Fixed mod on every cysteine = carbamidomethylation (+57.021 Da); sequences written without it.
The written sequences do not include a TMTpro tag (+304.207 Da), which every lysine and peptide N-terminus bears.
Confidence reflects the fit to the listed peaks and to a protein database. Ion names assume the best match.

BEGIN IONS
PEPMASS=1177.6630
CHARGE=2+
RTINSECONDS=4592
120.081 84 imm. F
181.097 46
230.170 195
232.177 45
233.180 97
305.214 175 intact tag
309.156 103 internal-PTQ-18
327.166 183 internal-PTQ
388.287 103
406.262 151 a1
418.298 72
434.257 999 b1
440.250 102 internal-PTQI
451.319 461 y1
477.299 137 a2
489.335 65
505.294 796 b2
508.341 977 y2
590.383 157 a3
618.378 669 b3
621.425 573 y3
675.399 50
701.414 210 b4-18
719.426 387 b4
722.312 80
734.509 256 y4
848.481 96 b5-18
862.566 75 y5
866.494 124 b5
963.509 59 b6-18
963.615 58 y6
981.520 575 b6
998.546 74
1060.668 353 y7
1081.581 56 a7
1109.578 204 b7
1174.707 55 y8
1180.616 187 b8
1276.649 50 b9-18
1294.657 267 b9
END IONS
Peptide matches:
  EALTFDQANPTQILGK | almost certain
Modified residues: only the fixed ones | Elemental formula: C93[13C]14H174N22[15N]4O32 | Calculated mass: 2353.3139 Da | Bonds covered: 15 of 15 | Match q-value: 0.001 | Protein's organism: Rattus norvegicus

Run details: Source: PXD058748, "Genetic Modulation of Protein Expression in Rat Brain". Origin (species): Rattus norvegicus. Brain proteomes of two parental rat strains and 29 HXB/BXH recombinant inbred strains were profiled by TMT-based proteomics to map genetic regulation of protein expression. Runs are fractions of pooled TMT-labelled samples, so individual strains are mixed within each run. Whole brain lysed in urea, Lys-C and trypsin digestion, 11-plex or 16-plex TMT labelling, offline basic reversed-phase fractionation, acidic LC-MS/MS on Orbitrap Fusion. Sample details: material: whole brain. Digestion protease: trypsin. Instrument = Orbitrap Fusion; fragmentation = HCD.